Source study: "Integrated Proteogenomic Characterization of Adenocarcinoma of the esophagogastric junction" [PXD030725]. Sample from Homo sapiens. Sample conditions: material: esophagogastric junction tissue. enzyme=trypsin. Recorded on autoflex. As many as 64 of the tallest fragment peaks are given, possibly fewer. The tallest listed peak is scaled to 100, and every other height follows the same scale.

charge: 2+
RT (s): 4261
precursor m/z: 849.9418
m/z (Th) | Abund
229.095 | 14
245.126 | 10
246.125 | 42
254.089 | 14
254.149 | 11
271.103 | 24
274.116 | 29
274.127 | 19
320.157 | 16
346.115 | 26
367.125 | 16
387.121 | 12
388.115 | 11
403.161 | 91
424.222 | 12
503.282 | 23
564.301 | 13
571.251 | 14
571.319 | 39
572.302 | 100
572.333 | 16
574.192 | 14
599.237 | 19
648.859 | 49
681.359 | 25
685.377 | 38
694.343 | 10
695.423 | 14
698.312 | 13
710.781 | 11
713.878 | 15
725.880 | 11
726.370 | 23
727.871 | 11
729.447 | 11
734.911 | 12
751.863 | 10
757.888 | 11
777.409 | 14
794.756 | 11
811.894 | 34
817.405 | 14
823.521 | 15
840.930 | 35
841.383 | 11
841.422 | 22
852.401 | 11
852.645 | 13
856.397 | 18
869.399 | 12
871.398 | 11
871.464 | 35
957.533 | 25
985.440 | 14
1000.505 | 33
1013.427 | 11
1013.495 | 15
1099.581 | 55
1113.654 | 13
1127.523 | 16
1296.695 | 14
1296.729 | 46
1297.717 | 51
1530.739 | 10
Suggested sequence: C(cam)IEPELNNLIALGDK
Certainty: good, 90%
Calculated monoisotopic mass: 1697.8658 Da | Mass error: +1.9 ppm | Matched intensity: 29% | Cleavages seen: 6 of 14 | Species: Homo sapiens | Order taken from the database: C1-I2, P4-L6, A11-K15
What each peak is:
y5	503.28
y7 +LI	729.45
y9 +NN	957.53
y12 +PEL	1296.73
y12++	648.86
b2 +C(cam)I	274.13
b3 +E	403.16
b7	856.40
a2	246.13
parent-H2O++	840.93
parent-NH3++	841.42
internal-PELNNL	681.36